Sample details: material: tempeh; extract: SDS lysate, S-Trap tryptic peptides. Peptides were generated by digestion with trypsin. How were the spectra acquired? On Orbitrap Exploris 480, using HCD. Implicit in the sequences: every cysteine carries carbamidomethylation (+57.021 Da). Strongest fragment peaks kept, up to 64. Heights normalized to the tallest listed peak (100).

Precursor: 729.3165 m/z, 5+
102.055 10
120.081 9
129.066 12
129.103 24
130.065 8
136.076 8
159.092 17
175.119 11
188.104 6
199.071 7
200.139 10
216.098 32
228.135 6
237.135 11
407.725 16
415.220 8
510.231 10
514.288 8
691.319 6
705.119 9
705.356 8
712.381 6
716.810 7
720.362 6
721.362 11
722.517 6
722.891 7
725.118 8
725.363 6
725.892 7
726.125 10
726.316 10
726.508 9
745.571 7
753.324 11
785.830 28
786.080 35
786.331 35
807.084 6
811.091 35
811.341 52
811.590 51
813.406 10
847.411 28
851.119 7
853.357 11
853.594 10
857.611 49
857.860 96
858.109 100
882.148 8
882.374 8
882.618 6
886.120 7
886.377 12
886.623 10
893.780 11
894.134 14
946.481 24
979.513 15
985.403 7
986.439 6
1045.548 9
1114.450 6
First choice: TNWTYDSAEARREADEMSESAKETMNEGYDR - 0.60; or anything else - 0.40
Measured neutral mass: 3641.546 Da
Matched peaks: 102.055 imm(E); 136.076 imm(Y); 159.092 imm(W); 175.119 y1; 188.104 a2; 199.071 b2-17; 216.098 b2; 510.231 y4; 753.324 y6; 985.403 y8; 1114.450 y9